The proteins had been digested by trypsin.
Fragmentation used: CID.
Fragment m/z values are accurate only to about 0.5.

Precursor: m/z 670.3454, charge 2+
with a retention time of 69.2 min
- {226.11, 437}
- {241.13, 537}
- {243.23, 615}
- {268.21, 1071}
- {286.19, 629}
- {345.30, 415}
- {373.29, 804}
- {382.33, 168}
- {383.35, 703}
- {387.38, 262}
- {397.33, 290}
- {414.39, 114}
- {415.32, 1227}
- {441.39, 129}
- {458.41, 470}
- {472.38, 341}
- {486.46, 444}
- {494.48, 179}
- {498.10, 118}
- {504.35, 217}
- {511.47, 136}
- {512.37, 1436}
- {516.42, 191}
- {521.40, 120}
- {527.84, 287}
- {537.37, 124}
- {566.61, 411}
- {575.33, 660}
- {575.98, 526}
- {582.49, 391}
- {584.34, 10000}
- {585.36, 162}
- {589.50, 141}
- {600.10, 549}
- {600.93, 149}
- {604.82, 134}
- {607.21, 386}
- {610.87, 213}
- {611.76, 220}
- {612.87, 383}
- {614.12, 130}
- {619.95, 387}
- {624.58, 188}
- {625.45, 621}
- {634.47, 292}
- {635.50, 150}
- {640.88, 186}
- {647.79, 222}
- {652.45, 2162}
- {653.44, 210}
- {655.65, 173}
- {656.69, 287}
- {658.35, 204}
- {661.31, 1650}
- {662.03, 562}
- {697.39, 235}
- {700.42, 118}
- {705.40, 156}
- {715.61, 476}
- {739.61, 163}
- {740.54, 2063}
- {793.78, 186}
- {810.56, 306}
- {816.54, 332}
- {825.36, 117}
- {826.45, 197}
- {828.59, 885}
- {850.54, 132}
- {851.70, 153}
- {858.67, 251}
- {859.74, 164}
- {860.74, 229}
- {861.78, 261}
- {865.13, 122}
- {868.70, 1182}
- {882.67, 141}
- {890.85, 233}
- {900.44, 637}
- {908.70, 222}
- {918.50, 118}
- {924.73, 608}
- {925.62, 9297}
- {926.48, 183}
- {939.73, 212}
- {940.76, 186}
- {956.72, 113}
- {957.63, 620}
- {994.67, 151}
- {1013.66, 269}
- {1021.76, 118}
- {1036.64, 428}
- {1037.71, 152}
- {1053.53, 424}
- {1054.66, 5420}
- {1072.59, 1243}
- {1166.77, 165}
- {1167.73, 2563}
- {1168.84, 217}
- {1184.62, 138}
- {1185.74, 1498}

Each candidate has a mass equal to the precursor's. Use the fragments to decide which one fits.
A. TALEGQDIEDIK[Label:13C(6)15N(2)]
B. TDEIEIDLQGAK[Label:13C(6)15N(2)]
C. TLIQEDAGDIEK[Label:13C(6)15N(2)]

A

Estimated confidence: near certain
Assignments:
mz,ion
268.21,b3-H2O or y2
383.35,y3
387.38,a4
397.33,b4-H2O
415.32,b4
472.38,b5
512.37,y4
527.84,y9(2+)
582.49,b6-H2O
584.34,y10(2+)
619.95,y11(2+)
625.45,y5
661.31,parent-H2O(2+)
697.39,b7-H2O
740.54,y6
810.56,b8-H2O
828.59,b8
868.70,y7
925.62,y8
926.48,y8 iso1
957.63,b9
1036.64,y9-H2O
1037.71,y9-H2O iso1
1054.66,y9
1072.59,b10
1167.73,y10
1168.84,y10 iso1
1185.74,b11